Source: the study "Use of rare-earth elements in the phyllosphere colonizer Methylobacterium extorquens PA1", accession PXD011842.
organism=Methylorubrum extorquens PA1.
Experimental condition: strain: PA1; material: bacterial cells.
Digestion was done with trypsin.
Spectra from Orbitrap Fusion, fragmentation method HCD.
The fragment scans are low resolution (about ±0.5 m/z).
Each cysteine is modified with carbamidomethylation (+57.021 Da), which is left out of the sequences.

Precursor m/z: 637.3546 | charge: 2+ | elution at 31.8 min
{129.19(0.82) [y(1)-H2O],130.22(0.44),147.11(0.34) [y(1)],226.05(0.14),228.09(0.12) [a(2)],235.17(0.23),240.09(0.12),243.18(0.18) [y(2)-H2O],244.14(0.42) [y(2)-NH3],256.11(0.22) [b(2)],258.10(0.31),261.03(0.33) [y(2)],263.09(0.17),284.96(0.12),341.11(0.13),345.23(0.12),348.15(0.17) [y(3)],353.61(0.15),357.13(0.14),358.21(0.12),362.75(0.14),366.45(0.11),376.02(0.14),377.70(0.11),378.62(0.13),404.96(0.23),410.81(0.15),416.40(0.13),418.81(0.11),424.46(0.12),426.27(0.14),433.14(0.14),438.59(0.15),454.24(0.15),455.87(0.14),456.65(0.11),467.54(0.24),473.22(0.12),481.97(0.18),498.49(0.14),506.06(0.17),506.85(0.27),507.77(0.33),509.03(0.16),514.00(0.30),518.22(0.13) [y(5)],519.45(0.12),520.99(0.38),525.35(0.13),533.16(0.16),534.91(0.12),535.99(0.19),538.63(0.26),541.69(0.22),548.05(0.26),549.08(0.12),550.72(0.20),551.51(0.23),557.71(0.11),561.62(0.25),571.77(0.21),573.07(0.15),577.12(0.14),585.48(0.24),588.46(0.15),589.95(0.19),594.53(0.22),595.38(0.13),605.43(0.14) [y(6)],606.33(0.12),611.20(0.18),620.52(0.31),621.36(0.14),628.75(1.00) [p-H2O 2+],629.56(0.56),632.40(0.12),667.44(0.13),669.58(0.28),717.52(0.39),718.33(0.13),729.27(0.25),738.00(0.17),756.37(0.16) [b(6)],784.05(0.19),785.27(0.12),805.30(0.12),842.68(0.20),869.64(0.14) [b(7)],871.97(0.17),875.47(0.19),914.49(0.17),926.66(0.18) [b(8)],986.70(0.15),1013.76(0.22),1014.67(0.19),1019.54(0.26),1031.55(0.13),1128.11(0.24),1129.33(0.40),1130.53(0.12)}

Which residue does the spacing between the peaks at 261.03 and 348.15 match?
The two peaks differ by 87.12; this matches serine (S), residue mass 87.03.

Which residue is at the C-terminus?
Lysine, written K.

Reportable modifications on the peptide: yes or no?
Negative.

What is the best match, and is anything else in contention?
VRWVQSLGSNK
Certainty: high
Runners-up: none found

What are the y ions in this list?
y1, y2, y3, y5 and y6.